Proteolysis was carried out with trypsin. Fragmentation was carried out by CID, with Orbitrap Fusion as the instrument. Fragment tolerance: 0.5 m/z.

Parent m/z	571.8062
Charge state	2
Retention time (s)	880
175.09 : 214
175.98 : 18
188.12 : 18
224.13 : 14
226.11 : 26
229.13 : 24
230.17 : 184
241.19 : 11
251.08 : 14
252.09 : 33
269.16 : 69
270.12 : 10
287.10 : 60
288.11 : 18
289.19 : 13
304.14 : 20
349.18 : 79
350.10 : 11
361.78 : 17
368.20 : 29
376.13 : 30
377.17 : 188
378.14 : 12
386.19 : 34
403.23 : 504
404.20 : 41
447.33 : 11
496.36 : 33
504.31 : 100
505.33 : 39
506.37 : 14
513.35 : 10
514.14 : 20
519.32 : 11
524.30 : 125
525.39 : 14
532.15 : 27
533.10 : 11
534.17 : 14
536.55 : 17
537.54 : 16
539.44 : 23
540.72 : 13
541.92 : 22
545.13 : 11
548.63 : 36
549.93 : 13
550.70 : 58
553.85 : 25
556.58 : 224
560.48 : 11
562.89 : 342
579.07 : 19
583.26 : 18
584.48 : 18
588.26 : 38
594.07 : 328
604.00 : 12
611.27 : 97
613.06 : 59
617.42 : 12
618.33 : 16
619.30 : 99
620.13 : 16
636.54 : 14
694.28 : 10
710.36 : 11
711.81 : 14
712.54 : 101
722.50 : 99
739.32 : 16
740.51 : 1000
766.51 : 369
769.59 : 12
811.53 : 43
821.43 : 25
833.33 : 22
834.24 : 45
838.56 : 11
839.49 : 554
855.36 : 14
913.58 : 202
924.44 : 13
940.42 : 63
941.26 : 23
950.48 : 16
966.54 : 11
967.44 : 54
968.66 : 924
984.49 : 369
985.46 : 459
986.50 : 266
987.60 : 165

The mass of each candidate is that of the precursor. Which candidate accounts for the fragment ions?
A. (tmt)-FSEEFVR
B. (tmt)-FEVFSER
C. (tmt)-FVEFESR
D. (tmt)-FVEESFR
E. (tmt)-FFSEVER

Option E, (tmt)-FFSEVER. Matched b and y ions: 6 for A, 8 for B, 5 for C, 6 for D and 12 for E.

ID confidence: firm
Assigned peaks: 175.09 (y1), 287.10 (y2-NH3), 304.14 (y2), 349.18 (a1), 377.17 (b1), 378.14 (b1 M+1), 386.19 (y3-NH3), 403.23 (y3), 404.20 (y3 M+1), 496.36 (a2), 524.30 (b2), 525.39 (b2 M+1), 532.15 (y4), 533.10 (y4 M+1), 562.89 (precursor-H2O++), 611.27 (b3), 619.30 (y5), 620.13 (y5 M+1), 722.50 (b4-H2O), 740.51 (b4), 766.51 (y6), 811.53 (a5), 821.43 (b5-H2O), 839.49 (b5), 940.42 (a6), 968.66 (b6)